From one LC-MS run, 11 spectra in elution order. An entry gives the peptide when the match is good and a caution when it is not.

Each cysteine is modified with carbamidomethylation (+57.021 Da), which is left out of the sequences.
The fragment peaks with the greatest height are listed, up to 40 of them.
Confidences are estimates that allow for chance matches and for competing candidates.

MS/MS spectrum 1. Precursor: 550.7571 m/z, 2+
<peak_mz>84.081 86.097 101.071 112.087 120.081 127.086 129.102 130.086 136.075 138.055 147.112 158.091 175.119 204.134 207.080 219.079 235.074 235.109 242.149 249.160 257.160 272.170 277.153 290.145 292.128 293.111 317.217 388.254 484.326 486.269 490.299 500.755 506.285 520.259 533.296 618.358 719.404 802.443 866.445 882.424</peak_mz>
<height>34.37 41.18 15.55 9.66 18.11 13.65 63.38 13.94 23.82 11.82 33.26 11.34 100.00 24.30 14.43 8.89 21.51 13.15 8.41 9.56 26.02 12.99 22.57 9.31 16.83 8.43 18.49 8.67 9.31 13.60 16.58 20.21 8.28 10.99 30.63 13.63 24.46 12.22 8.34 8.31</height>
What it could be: {"AM[Dioxidation]M[Oxidation]TQTTLR": "85%"}
Annotation:
86.10	imm. L/I
101.07	imm. Q
112.09	imm. R-NH3
158.09	y1-NH3
175.12	y1
207.08	a2
235.07	b2
490.30	y4
618.36	y5
719.40	y6
802.44	y7-CH4SO
866.45	y7

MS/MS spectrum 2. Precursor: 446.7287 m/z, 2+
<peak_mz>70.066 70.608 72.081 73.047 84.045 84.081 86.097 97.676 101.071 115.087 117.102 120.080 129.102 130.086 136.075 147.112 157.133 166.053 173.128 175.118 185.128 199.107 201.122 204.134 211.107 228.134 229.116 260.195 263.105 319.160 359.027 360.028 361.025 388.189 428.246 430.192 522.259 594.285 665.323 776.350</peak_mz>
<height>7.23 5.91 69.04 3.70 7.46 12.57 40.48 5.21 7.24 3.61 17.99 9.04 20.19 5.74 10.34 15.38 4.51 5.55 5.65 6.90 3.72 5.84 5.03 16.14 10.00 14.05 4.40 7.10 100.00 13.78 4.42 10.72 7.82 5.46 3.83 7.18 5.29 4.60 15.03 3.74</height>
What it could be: {"VQAFQN[Deamidated]GK": "99%"}
Annotation:
72.08	imm. V
84.05	imm. Q-NH3
84.08	imm. K-NH3
101.07	imm. Q
120.08	imm. F
129.10	y1-H2O
130.09	y1-NH3
147.11	y1
204.13	y2
211.11	b2-NH3
228.13	b2
319.16	y3
430.19	y4-NH3
594.29	y5
665.32	y6
776.35	y7-NH3

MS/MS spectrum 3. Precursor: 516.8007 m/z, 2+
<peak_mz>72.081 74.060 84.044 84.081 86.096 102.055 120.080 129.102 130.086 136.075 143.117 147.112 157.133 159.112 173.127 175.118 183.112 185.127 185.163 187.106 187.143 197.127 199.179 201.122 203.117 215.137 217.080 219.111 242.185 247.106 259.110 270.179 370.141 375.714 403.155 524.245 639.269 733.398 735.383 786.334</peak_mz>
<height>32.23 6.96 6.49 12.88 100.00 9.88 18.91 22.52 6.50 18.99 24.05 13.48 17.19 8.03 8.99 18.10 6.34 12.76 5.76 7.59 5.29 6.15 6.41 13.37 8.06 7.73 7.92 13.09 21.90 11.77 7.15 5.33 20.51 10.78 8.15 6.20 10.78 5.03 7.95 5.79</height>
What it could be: {"LSQ[Deamidated]LAASLTK": "35%"}
Annotation:
74.06	imm. T
84.08	imm. K-NH3
86.10	imm. L/I
129.10	y1-H2O
130.09	y1-NH3
147.11	y1
173.13	a2
183.11	b2-H2O
201.12	b2

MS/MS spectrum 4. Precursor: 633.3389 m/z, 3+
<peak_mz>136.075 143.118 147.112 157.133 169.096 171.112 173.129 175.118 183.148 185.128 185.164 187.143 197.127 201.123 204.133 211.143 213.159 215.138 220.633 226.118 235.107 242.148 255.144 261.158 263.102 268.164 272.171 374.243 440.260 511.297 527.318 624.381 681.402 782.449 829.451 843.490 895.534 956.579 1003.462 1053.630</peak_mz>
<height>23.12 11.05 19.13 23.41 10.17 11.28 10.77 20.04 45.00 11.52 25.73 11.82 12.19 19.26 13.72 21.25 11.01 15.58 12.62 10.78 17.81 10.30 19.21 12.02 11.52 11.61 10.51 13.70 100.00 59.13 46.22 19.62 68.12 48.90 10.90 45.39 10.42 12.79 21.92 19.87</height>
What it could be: {"DN[Deamidated]KPLGTFELTGIAPAPR": "80%"}
Annotation:
143.12	LG-CO internal
157.13	IA-CO internal
169.10	AP internal
171.11	LG internal
175.12	y1
183.15	PL-CO internal
185.13	IA internal
187.14	LT-CO internal
197.13	LT-H2O internal
211.14	PL internal
215.14	LT internal
220.63	y4++
242.15	GIA internal
255.14	y2-NH3
268.16	PLG internal
272.17	y2
440.26	y4
511.30	y5
624.38	y6
681.40	y7
782.45	y8
895.53	y9
1003.46	b9

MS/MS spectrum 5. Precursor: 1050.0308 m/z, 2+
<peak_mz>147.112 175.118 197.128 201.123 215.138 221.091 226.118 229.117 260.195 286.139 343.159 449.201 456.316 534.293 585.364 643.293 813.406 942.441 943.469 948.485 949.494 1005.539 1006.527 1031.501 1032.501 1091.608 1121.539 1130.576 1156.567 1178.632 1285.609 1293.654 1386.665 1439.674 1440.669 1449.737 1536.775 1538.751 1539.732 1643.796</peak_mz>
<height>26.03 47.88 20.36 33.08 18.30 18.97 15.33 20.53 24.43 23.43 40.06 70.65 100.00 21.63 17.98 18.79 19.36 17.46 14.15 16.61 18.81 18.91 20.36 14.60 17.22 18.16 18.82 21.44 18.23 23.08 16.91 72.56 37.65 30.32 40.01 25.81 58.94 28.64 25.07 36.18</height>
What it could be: {"VN[Deamidated]QIGSLTETLEAVEMAHR": "80%", "VNQ[Deamidated]IGSLTETLEAVEMAHR": "15%"}
The doubt is over which residue is modified.
Annotation (first sequence):
175.12	y1
343.16	b3
643.29	y5
813.41	y7
942.44	y8
943.47	b9
1156.57	y10
1285.61	y11
1386.67	y12
1643.80	y15

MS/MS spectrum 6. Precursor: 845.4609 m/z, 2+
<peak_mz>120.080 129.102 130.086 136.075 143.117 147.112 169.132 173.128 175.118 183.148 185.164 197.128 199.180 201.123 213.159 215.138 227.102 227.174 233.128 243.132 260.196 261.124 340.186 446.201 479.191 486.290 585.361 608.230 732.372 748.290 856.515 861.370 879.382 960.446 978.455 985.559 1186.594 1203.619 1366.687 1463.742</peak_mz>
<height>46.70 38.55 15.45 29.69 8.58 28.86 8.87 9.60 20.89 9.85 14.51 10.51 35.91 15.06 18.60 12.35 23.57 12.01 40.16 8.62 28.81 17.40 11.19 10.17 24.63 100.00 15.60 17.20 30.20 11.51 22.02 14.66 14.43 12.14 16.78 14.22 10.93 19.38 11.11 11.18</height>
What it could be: {"LLPYW[Dioxidation]EGTIVPEIK": "90%"}
Annotation:
129.10	y1-H2O
130.09	y1-NH3
136.08	imm. Y
147.11	y1
169.13	VP-CO internal
185.16	IV-CO internal
197.13	VP internal
199.18	a2
213.16	IV internal
215.14	TI internal
227.10	PE internal
227.17	b2
233.13	PY-CO internal
243.13	EI internal
260.20	y2
261.12	PY internal
340.19	PEI internal
479.19	PYW[Dioxidation] internal
486.29	y4
585.36	y5
608.23	PYW[Dioxidation]E internal
732.37	y12++
856.52	y8
985.56	y9
1203.62	y10
1366.69	y11
1463.74	y12

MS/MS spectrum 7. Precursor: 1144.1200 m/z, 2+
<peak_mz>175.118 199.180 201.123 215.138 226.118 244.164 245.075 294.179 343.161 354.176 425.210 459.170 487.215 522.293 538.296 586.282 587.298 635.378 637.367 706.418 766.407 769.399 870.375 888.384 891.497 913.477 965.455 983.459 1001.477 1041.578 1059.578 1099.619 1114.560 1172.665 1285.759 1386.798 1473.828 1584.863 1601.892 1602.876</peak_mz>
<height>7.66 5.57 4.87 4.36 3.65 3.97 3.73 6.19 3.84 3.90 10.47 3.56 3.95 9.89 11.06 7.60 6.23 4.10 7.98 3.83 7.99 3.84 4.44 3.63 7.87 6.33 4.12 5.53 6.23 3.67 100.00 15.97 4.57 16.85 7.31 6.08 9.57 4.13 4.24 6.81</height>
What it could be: {"LINENVQSTIVPAGGSAIVEFK picked at isotope +1": "55%"}
Annotation:
199.18	a2
294.18	y2
522.29	y4
538.30	y11++
635.38	y5
706.42	y6

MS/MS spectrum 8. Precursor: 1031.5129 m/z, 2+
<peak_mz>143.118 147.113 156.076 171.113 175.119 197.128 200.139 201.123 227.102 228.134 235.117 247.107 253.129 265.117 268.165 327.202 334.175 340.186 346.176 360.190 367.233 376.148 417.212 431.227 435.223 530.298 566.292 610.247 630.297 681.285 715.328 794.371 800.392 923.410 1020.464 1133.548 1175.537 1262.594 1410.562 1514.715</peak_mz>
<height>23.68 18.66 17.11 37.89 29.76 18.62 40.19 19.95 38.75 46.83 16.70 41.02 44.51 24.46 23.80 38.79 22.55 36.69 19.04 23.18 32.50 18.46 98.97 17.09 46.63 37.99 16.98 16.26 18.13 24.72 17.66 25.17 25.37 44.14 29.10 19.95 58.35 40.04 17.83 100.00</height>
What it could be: {"AVYTLPELPYDYAALEPH": "99%"}
Annotation:
143.12	a2
156.08	y1
171.11	b2
227.10	PE internal
235.12	y2-H2O
247.11	YT-H2O internal
253.13	y2
265.12	YT internal
334.18	b3
340.19	LPE internal
376.15	PYD internal
417.21	b4-H2O
435.22	b4
530.30	b5-H2O
566.29	y5
610.25	PYDYA internal
681.29	PYDYAA internal
715.33	PELPYD internal
800.39	y7
1175.54	y10
1514.72	y13

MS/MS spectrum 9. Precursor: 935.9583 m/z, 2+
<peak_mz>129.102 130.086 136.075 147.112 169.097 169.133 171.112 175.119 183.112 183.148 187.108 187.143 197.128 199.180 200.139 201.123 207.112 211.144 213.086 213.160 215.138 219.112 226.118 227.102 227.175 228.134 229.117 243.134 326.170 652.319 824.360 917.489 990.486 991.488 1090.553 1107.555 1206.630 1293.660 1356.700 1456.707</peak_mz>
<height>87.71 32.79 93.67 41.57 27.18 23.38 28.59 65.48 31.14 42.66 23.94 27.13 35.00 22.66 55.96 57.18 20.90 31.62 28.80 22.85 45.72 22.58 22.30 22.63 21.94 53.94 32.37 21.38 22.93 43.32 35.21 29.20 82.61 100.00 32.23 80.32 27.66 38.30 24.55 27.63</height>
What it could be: {"LNDAYSVGLLGDWGSFR picked at isotope +1": "90%", "LN[Deamidated]DAYSVGLLGDWGSFR": "5%"}
Deamidation and a 13C precursor both add about 1 Da.
Annotation (first sequence):
136.08	imm. Y
175.12	y1
200.14	a2
228.13	b2
652.32	y5
824.36	y7
1107.56	y10
1206.63	y11
1293.66	y12
1456.71	y13

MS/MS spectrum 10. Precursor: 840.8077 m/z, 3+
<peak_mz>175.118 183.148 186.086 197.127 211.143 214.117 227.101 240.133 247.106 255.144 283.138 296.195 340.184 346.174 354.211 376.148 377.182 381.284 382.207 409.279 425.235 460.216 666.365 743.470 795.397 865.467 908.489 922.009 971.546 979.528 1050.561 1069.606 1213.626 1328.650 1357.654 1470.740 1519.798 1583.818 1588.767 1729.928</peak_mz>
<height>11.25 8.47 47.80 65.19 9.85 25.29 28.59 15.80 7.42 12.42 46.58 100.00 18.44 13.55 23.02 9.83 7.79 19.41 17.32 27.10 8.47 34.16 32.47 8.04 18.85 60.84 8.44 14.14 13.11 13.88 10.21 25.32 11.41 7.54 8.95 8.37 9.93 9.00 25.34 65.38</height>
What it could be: {"ANPVPVVIPIGAEDKFEGVVDLIK picked at isotope +1": "90%"}
Annotation:
186.09	b2
255.14	a3
283.14	b3
296.20	VPV internal
354.21	a4
382.21	b4
409.28	PVVI internal
743.47	y7
865.47	y16++
908.49	b18-H2O++
922.01	y17++
971.55	y18++
1069.61	y20++
1519.80	y14
1729.93	y16

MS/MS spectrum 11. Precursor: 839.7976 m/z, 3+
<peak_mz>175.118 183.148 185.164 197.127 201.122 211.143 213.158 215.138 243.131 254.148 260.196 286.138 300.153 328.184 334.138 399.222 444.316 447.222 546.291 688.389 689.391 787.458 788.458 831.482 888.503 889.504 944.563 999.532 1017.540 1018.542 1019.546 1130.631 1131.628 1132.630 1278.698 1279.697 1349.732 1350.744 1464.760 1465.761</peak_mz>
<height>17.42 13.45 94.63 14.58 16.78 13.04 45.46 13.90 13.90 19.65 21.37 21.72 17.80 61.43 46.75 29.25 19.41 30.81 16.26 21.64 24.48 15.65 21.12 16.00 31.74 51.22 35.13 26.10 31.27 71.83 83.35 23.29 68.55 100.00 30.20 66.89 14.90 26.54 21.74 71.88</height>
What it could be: {"LSKEEILDAVAGM[Oxidation]TVLELSELIK": "60%"}
Annotation:
201.12	b2
260.20	y2
831.48	y7
944.56	y8
999.53	b9

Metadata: Protease for the digest: trypsin. Instrument: Q Exactive Plus (fragmentation by HCD).